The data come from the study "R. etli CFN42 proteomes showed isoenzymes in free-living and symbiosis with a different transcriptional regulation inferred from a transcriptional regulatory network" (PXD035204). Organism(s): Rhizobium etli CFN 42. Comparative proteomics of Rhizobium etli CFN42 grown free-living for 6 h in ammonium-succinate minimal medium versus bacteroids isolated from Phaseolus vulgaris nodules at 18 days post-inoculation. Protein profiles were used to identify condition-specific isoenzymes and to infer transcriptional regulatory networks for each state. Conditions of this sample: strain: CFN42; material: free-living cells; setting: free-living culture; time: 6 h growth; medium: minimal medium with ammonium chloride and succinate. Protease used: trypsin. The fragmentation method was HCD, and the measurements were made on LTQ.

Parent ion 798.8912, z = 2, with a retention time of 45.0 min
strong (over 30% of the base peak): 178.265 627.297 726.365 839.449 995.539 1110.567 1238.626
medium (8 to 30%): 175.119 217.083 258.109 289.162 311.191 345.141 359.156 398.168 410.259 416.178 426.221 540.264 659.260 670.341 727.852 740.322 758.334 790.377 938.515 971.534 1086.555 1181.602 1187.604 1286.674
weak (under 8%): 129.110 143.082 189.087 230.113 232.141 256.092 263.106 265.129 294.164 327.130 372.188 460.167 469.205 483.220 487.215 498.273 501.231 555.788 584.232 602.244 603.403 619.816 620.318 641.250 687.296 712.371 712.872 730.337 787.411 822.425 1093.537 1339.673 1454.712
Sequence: AADTGADGVIVSNHGGR (prob. 0.99)
Modified residues: none | Elemental formula: C64H105N23O25 | Monoisotopic mass: 1595.7652 Da | Precursor error: +1.7 ppm | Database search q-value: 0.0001 | Protein: L-lactate dehydrogenase (Cytochrome) protein (lldD2, Q2K947) | Residues: 279-295 | Measured neutral mass: 1595.768 Da
Fragment ions: [(143.082, "b2"), (175.119, "y1"), (189.087, "internal DT-CO"), (217.083, "internal DT"), (230.113, "a3"), (232.141, "y2"), (258.109, "b3"), (289.162, "y3"), (345.141, "internal ADTG"), (359.156, "b4"), (398.168, "b5-H2O"), (416.178, "b5"), (426.221, "y4"), (469.205, "b6-H2O"), (487.215, "b6"), (498.273, "y10²⁺"), (540.264, "y5"), (555.788, "y11²⁺"), (584.232, "b7-H2O"), (602.244, "b7"), (619.816, "y13²⁺"), (620.318, "y13²⁺+i"), (627.297, "y6"), (641.250, "b8-H2O"), (659.260, "b8"), (670.341, "y14²⁺"), (726.365, "y7"), (727.852, "y15²⁺"), (730.337, "a9"), (740.322, "b9-H2O"), (758.334, "b9"), (790.377, "prec-NH3²⁺"), (822.425, "y8-NH3"), (839.449, "y8"), (938.515, "y9"), (995.539, "y10"), (1093.537, "y11-NH3"), (1110.567, "y11"), (1181.602, "y12"), (1238.626, "y13"), (1339.673, "y14"), (1454.712, "y15")]